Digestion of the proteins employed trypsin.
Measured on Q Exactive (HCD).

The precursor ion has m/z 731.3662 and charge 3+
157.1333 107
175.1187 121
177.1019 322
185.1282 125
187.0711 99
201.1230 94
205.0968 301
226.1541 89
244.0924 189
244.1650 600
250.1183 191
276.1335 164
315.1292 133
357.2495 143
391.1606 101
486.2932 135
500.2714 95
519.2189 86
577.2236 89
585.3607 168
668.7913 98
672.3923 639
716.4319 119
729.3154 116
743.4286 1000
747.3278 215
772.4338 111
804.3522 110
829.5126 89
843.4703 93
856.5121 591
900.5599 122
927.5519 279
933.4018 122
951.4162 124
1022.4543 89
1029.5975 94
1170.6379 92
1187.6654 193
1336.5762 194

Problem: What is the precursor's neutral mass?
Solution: Taking the proton mass 1.00728 off the m/z and then multiplying by 3 gives 2191.077 Da.

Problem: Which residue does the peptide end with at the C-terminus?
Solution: K, that is, lysine.

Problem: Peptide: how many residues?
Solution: Length: 22 residues.

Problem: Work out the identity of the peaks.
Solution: [(743.4286, "y7"), (672.3923, "y6"), (244.1650, "y2"), (856.5121, "y8"), (177.1019, "a2"), (205.0968, "b2"), (927.5519, "y9"), (747.3278, "b8"), (1336.5762, "b14"), (244.0924, "int. DQ"), (585.3607, "y5"), (276.1335, "b3"), (357.2495, "y3"), (486.2932, "y4"), (315.1292, "int. ADQ"), (185.1282, "int. AL"), (951.4162, "b10"), (933.4018, "b10-H2O"), (729.3154, "b8-H2O"), (804.3522, "b9"), (157.1333, "int. AL-CO"), (391.1606, "int. FAGD"), (187.0711, "int. EG"), (1170.6379, "y11"), (226.1541, "y2-H2O"), (1022.4543, "b11"), (577.2236, "b6")]

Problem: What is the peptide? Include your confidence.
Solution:
* GFAGDEGLGFADQALASVELPK (confidence 99%)

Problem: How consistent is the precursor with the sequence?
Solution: The expected m/z is 731.3672, making the error -1.3 ppm.

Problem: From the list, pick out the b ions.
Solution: b2, b3, b6, b8, b9, b10, b11 and b14.

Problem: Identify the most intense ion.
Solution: At m/z 743.4286 the ion is y7, which denotes the last 7 residues (ASVELPK), charge 1+.

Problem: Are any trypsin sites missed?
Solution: No missed sites.